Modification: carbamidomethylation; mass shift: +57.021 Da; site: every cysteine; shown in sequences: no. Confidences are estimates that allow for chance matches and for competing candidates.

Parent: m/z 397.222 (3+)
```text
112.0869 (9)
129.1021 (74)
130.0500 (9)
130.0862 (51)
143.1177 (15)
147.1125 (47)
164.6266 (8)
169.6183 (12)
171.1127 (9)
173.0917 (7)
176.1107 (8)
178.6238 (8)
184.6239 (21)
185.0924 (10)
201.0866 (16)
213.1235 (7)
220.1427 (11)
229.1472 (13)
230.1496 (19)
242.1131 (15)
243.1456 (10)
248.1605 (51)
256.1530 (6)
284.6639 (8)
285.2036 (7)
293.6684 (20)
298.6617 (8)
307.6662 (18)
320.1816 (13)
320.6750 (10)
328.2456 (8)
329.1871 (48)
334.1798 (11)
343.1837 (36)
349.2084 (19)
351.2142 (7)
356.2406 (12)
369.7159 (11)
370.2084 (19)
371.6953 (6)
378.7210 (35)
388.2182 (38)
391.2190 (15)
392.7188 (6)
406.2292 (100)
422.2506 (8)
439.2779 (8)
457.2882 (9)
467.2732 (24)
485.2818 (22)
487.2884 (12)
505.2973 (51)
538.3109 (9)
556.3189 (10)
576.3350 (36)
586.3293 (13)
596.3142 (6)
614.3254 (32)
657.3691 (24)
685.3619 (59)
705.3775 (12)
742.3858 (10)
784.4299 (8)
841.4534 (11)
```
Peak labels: 147.1125: y1 +K, 248.1605: y2 +T, 349.2084: y3 +T, 406.2292: y4 +G, 505.2973: y5 +V, 576.3350: y6 +A, 705.3775: y7 +E, 285.2036: b2 +RK, 356.2406: b3 +A, 178.6238: b3 2+, 485.2818: b4 +E, 243.1456: b4 2+, 614.3254: b5 +E, 307.6662: b5 2+, 685.3619: b6 +A, 343.1837: b6 2+, 784.4299: b7 +V, 392.7188: b7 2+, 841.4534: b8 +G, 129.1021: y1-H2O, 130.0862: y1-NH3, 230.1496: y2-H2O, 388.2182: y4-H2O, 487.2884: y5-H2O, 169.6183: b3-H2O 2+, 467.2732: b4-H2O, 596.3142: b5-H2O, 298.6617: b5-H2O 2+, 334.1798: b6-H2O 2+, 328.2456: a3, 457.2882: a4, 586.3293: a5, 657.3691: a6, 391.2190: p-H2O 3+, 143.1177: internal-AV-CO, 171.1127: internal-AV, 173.0917: internal-AE-CO, 201.0866: internal-AE, 112.0869: imm(R-NH3)
Best hit: RKAEEAVGTTK
Certainty: 99%
Share of listed intensity explained: 74% | Observed mass: 1188.644 Da

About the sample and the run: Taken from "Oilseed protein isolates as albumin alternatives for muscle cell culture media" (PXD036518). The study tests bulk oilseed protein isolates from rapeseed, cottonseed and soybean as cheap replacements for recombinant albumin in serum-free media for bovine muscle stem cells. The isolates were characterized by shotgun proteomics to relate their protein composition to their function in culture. Experimental condition: organism: Brassica napus; material: rapeseed protein isolate; extract: alkaline extraction, acid precipitation, soluble at pH 7.2, ultrafiltration 3 kDa. The protease used was trypsin. The instrument in this experiment was Orbitrap Exploris 480; ions were fragmented by HCD.